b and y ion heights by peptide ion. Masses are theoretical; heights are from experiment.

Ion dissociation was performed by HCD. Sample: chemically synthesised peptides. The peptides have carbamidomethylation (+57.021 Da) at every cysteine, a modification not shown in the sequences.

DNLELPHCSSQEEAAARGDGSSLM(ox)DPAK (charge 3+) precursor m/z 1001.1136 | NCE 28
peak_mz: 147.1128, rel: 17, assignment: y1
peak_mz: 218.1499, rel: 9, assignment: y2
peak_mz: 230.0771, rel: 57, assignment: b2
peak_mz: 315.2027, rel: 100, assignment: y3
peak_mz: 343.1612, rel: 47, assignment: b3
peak_mz: 430.2296, rel: 8, assignment: y4
peak_mz: 472.2038, rel: 74, assignment: b4
peak_mz: 577.2507, rel: 4, assignment: b10(2+)
peak_mz: 585.2878, rel: 15, assignment: b5
peak_mz: 731.8514, rel: 5, assignment: y15(2+)
peak_mz: 819.3995, rel: 5, assignment: b7
peak_mz: 921.4346, rel: 12, assignment: y9
peak_mz: 968.4393, rel: 9, assignment: y19(2+)
peak_mz: 979.4302, rel: 5, assignment: b8
peak_mz: 1011.9553, rel: 8, assignment: y20(2+)
peak_mz: 1091.9706, rel: 16, assignment: y21(2+)
peak_mz: 1093.4830, rel: 11, assignment: y11
peak_mz: 1160.5001, rel: 15, assignment: y22(2+)
peak_mz: 1209.0265, rel: 47, assignment: y23(2+)
peak_mz: 1265.5685, rel: 4, assignment: y24(2+)

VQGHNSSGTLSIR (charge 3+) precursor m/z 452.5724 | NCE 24
peak_mz: 175.1190, rel: 7, assignment: y1
peak_mz: 188.1212, rel: 1, assignment: y3(2+)
peak_mz: 211.6110, rel: 1, assignment: b4(2+)
peak_mz: 228.1343, rel: 24, assignment: b2
peak_mz: 244.6632, rel: 11, assignment: y4(2+)
peak_mz: 268.6324, rel: 7, assignment: b5(2+)
peak_mz: 288.2030, rel: 8, assignment: y2
peak_mz: 295.1870, rel: 6, assignment: y5(2+)
peak_mz: 312.1484, rel: 13, assignment: b6(2+)
peak_mz: 323.6978, rel: 1, assignment: y6(2+)
peak_mz: 355.6645, rel: 7, assignment: b7(2+)
peak_mz: 367.2138, rel: 1, assignment: y7(2+)
peak_mz: 375.2350, rel: 74, assignment: y3
peak_mz: 384.1752, rel: 3, assignment: b8(2+)
peak_mz: 410.7298, rel: 1, assignment: y8(2+)
peak_mz: 422.2146, rel: 5, assignment: b4
peak_mz: 434.6990, rel: 8, assignment: b9(2+)
peak_mz: 467.7513, rel: 1, assignment: y9(2+)
peak_mz: 488.3191, rel: 55, assignment: y4
peak_mz: 491.2411, rel: 2, assignment: b10(2+)
peak_mz: 534.7571, rel: 1, assignment: b11(2+)
peak_mz: 536.2807, rel: 14, assignment: y10(2+)
peak_mz: 564.7914, rel: 100, assignment: y11(2+)
peak_mz: 589.3668, rel: 17, assignment: y5
peak_mz: 591.2991, rel: 1, assignment: b12(2+)
peak_mz: 623.2896, rel: 4, assignment: b6
peak_mz: 628.8207, rel: 65, assignment: y12(2+)
peak_mz: 646.3882, rel: 48, assignment: y6
peak_mz: 710.3217, rel: 5, assignment: b7
peak_mz: 733.4203, rel: 22, assignment: y7
peak_mz: 767.3431, rel: 10, assignment: b8
peak_mz: 820.4523, rel: 11, assignment: y8
peak_mz: 868.3907, rel: 12, assignment: b9
peak_mz: 934.4952, rel: 12, assignment: y9

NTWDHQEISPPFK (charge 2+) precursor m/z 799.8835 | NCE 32
peak_mz: 147.1128, rel: 17, assignment: y1
peak_mz: 216.0979, rel: 13, assignment: b2
peak_mz: 294.1812, rel: 3, assignment: y2
peak_mz: 391.2340, rel: 25, assignment: y3
peak_mz: 402.1772, rel: 3, assignment: b3
peak_mz: 488.2867, rel: 100, assignment: y4
peak_mz: 517.2042, rel: 2, assignment: b4
peak_mz: 541.7851, rel: 14, assignment: y9(2+)
peak_mz: 556.2438, rel: 2, assignment: b9(2+)
peak_mz: 575.3188, rel: 29, assignment: y5
peak_mz: 599.2986, rel: 11, assignment: y10(2+)
peak_mz: 604.7702, rel: 9, assignment: b10(2+)
peak_mz: 654.2631, rel: 12, assignment: b5
peak_mz: 688.4028, rel: 11, assignment: y6
peak_mz: 692.3383, rel: 22, assignment: y11(2+)
peak_mz: 742.8621, rel: 14, assignment: y12(2+)
peak_mz: 782.3217, rel: 11, assignment: b6
peak_mz: 817.4454, rel: 13, assignment: y7
peak_mz: 911.3642, rel: 15, assignment: b7
peak_mz: 945.5040, rel: 19, assignment: y8
peak_mz: 1024.4482, rel: 11, assignment: b8
peak_mz: 1082.5629, rel: 15, assignment: y9
peak_mz: 1111.4803, rel: 22, assignment: b9
peak_mz: 1197.5898, rel: 24, assignment: y10
peak_mz: 1208.5331, rel: 3, assignment: b10
peak_mz: 1383.6692, rel: 9, assignment: y11

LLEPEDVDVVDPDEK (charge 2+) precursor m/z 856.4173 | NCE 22
peak_mz: 227.1754, rel: 32, assignment: b2
peak_mz: 356.2180, rel: 26, assignment: b3
peak_mz: 488.2351, rel: 22, assignment: y4
peak_mz: 603.2620, rel: 10, assignment: y5
peak_mz: 678.8119, rel: 100, assignment: y12(2+)
peak_mz: 702.3304, rel: 7, assignment: y6
peak_mz: 743.3332, rel: 21, assignment: y13(2+)
peak_mz: 796.4087, rel: 6, assignment: b7
peak_mz: 801.3989, rel: 7, assignment: y7
peak_mz: 916.4258, rel: 12, assignment: y8
peak_mz: 1015.4942, rel: 5, assignment: y9
peak_mz: 1109.5725, rel: 5, assignment: b10
peak_mz: 1224.5994, rel: 9, assignment: b11
peak_mz: 1259.5637, rel: 5, assignment: y11
peak_mz: 1356.6166, rel: 68, assignment: y12
peak_mz: 1485.6592, rel: 11, assignment: y13

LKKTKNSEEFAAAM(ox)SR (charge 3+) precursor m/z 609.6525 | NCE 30
peak_mz: 175.1190, rel: 3, assignment: y1
peak_mz: 240.6154, rel: 3, assignment: y4(2+)
peak_mz: 242.1863, rel: 32, assignment: b2
peak_mz: 262.1510, rel: 6, assignment: y2
peak_mz: 276.1339, rel: 7, assignment: y5(2+)
peak_mz: 300.2156, rel: 1, assignment: b5(2+)
peak_mz: 311.6525, rel: 7, assignment: y6(2+)
peak_mz: 357.2371, rel: 2, assignment: b6(2+)
peak_mz: 370.2813, rel: 5, assignment: b3
peak_mz: 385.1867, rel: 9, assignment: y7(2+)
peak_mz: 400.7531, rel: 3, assignment: b7(2+)
peak_mz: 409.1864, rel: 13, assignment: y3
peak_mz: 449.7080, rel: 1, assignment: y8(2+)
peak_mz: 465.2744, rel: 23, assignment: b8(2+)
peak_mz: 471.3289, rel: 5, assignment: b4
peak_mz: 480.2235, rel: 52, assignment: y4
peak_mz: 529.7957, rel: 52, assignment: b9(2+)
peak_mz: 551.2606, rel: 100, assignment: y5
peak_mz: 599.4239, rel: 3, assignment: b5
peak_mz: 603.3299, rel: 54, assignment: b10(2+)
peak_mz: 622.2977, rel: 83, assignment: y6
peak_mz: 638.8484, rel: 47, assignment: b11(2+)
peak_mz: 674.3670, rel: 16, assignment: b12(2+)
peak_mz: 678.8143, rel: 8, assignment: y12(2+)
peak_mz: 709.8856, rel: 4, assignment: b13(2+)
peak_mz: 713.4669, rel: 2, assignment: b6
peak_mz: 729.3381, rel: 19, assignment: y13(2+)
peak_mz: 769.3661, rel: 35, assignment: y7
peak_mz: 783.4033, rel: 1, assignment: b14(2+)
peak_mz: 793.3856, rel: 77, assignment: y14(2+)
peak_mz: 857.4330, rel: 7, assignment: y15(2+)
peak_mz: 898.4088, rel: 14, assignment: y8
peak_mz: 929.5414, rel: 4, assignment: b8
peak_mz: 1027.4513, rel: 2, assignment: y9
peak_mz: 1058.5841, rel: 8, assignment: b9
peak_mz: 1114.4834, rel: 2, assignment: y10
peak_mz: 1205.6525, rel: 2, assignment: b10
peak_mz: 1228.5262, rel: 3, assignment: y11
peak_mz: 1276.6896, rel: 1, assignment: b11

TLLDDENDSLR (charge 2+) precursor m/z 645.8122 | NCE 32
peak_mz: 175.1190, rel: 7, assignment: y1
peak_mz: 215.1390, rel: 50, assignment: b2
peak_mz: 288.2030, rel: 2, assignment: y2
peak_mz: 328.2231, rel: 3, assignment: b3
peak_mz: 375.2350, rel: 16, assignment: y3
peak_mz: 443.2500, rel: 1, assignment: b4
peak_mz: 490.2620, rel: 4, assignment: y4
peak_mz: 538.7463, rel: 2, assignment: y9(2+)
peak_mz: 558.2770, rel: 1, assignment: b5
peak_mz: 604.3049, rel: 13, assignment: y5
peak_mz: 733.3475, rel: 22, assignment: y6
peak_mz: 848.3745, rel: 38, assignment: y7
peak_mz: 963.4014, rel: 81, assignment: y8
peak_mz: 1076.4855, rel: 100, assignment: y9
peak_mz: 1189.5696, rel: 2, assignment: y10